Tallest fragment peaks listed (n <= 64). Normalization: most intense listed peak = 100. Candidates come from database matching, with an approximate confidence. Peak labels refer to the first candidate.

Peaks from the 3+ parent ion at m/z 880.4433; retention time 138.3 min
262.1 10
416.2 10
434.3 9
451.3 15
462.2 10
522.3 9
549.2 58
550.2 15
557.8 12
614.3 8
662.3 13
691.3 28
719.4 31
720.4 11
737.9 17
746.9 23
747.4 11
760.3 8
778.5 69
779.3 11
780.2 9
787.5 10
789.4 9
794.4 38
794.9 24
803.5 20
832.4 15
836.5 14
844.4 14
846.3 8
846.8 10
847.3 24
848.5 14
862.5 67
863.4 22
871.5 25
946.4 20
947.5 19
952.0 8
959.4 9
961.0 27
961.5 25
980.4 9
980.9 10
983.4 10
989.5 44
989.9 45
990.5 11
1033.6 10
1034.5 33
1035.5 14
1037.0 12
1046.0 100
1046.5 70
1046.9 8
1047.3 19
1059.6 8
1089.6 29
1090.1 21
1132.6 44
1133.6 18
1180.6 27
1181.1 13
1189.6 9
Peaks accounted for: y2 = 262.1; y4 = 462.2; y5 = 549.2; y6 = 662.3; y7 = 719.4; y8 = 832.4; y9 = 947.5; y10 = 1034.5; b1 = 434.3; b4 = 691.3; b5 = 778.5; b7 = 946.4; b8 = 1033.6; b9 = 1132.6; b13²⁺ = 746.9; b14²⁺ = 803.5; b17²⁺ = 961.0; b18²⁺ = 989.9; b19²⁺ = 1046.0; b20²⁺ = 1089.6; b13-H2O²⁺ = 737.9; b14-H2O²⁺ = 794.4; b17-H2O²⁺ = 952.0; b19-H2O²⁺ = 1037.0; b22-H2O²⁺ = 1180.6; b10 or b22²⁺ = 1189.6; y5 M+1 = 550.2; y7 M+1 = 720.4; b5 M+1 = 779.3; y10 M+1 = 1035.5; b9 M+1 = 1133.6
Putative IDs:
  [+304.2071]-EGSLSPASVGSDTLSDLGISSLQD | very high, 99%
Modified residues: a TMTpro tag on the N-terminus
Calculated monoisotopic mass: 2638.3146 Da
Error: -2.5 ppm
Bonds covered: 15 of 23
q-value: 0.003
From protein: Acetyl-CoA carboxylase 1 (ACACA, Q13085)
Residues: 46-69
Measured neutral mass: 2638.308 Da

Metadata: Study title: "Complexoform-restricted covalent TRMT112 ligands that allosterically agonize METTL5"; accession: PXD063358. Organism(s): Homo sapiens. Cleaved with trypsin. Dissociation method: CID. Fragment masses are of low resolution, good to about 0.5 m/z.